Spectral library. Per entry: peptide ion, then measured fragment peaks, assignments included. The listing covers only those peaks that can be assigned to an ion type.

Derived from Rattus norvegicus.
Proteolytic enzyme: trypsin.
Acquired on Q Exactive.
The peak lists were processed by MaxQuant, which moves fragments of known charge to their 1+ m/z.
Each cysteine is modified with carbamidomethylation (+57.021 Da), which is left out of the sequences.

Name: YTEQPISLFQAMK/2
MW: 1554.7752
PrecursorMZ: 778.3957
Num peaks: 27
120.081 232 imm. F
129.102 121 y1-H2O
130.086 141 y1-NH3
136.076 531 imm. Y
147.113 185 y1
183.149 223 int(PI-CO)
203.102 101 int(TE-CO)
211.144 102 int(PI)
213.087 104 int(TE-H2O)
231.097 111 int(TE)
237.123 354 a2
240.097 227 int(EQ-H2O)
247.107 433 b2-H2O
258.108 162 int(EQ)
265.118 393 b2
298.176 122 int(PIS)
349.190 116 y3
359.154 89 int(TEQ)
376.149 282 b3-H2O
459.235 113 y4-H2O
477.249 142 y4
624.316 236 y5
737.402 122 y6
824.433 446 y7
937.515 106 y8
1034.569 999 y9
1144.618 187 y10-H2O
Estimated probability: 0.99

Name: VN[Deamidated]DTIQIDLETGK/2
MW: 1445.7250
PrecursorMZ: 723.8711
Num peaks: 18
101.071 370 imm. Q
129.102 622 y1-H2O
147.113 516 y1
187.107 448 a2
204.134 408 y2
215.103 656 b2
305.182 970 y3
314.096 482 int(N[Deamidated]DT-H2O)
330.128 581 b3
332.108 524 int(N[Deamidated]DT)
413.166 620 b4-H2O
431.175 604 b4
434.223 445 y4
547.304 655 y5
662.333 877 y6
775.418 768 y7
886.449 816 y8-NH3
903.476 999 y8
Estimated probability: 0.99

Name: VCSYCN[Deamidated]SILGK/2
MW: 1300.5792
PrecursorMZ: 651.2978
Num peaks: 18
129.102 763 y1-H2O
130.086 305 y1-NH3
133.043 618 imm. C(cam)
136.075 431 imm. Y
147.112 669 y1
201.123 685 int(SI)
204.133 999 y2
232.111 427 a2
260.106 620 b2
317.219 585 y3
347.137 193 b3
430.303 288 y4
517.333 672 y5
592.757 184 y10-H2O²⁺
632.357 441 y6
792.387 597 y7
955.452 191 y8
1042.493 706 y9
Estimated probability: 0.99

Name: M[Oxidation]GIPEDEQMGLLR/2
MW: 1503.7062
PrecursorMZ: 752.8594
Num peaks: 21
141.066 24 b2-CH4SO
175.118 60 y1
177.069 25 a2
199.107 28 int(PE-CO)
205.064 178 b2
227.102 24 int(PE)
254.149 168 b3-CH4SO
288.203 26 y2
290.153 61 a3
300.136 25 b3-H2O
318.147 356 b3
342.127 16 int(PED)
458.307 29 y4
589.344 21 y5
599.228 18 int(PEDEQ)
717.408 55 y6
846.447 88 y7
961.473 82 y8
1090.520 55 y9
1170.542 20 y10-NH3
1187.569 999 y10
Estimated probability: 0.99